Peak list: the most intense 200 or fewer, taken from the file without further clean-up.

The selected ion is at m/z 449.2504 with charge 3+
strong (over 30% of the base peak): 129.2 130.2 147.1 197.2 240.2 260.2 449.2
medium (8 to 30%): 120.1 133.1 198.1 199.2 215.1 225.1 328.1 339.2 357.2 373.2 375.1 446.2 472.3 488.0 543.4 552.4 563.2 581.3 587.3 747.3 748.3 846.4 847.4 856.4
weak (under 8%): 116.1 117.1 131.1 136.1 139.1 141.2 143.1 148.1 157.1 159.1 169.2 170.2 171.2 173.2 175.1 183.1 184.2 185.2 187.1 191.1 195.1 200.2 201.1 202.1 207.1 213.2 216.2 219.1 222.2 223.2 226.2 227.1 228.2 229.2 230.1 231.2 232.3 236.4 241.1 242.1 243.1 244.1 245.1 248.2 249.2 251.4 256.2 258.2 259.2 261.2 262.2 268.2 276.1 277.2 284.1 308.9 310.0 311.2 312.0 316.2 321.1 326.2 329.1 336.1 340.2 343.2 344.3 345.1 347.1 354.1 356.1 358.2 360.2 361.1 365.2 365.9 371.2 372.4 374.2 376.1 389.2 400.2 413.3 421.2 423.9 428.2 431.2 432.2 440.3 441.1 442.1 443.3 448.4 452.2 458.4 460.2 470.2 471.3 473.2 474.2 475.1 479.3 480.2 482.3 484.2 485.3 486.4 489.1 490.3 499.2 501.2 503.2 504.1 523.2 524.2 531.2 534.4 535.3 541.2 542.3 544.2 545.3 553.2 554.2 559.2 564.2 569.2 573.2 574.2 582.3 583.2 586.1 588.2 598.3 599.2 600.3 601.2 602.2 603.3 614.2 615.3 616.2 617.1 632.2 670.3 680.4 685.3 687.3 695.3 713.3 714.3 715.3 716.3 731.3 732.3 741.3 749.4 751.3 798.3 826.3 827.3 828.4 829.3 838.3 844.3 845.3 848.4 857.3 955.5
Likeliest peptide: EIEKVC(+57.02)DVIIK - almost certain
Modified residues: carbamidomethylation on C6
Theoretical neutral mass: 1344.7323 Da
Precursor error: -2.2 ppm
Explained intensity: 32%
Backbone bonds with an ion: 9 of 10
Order not shown by the fragments: E1-I2
Matched peaks:
y1-H2O: 129.2
y1: 147.1
y2: 260.2
y8++: 488.0
a2: 215.1
y6: 747.3
y7: 846.4
y3: 373.2
y5: 587.3
b5-H2O: 581.3
y4: 472.3
y6 M+1: 748.3
y9++: 552.4
b7-H2O: 856.4
y7 M+1: 847.4
b2-H2O: 225.1
y5 M+1: 588.2
y4 M+1: 473.2

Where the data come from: The sample under study is from Plasmodium berghei anka. Expect fragment mass errors of up to 0.5 m/z.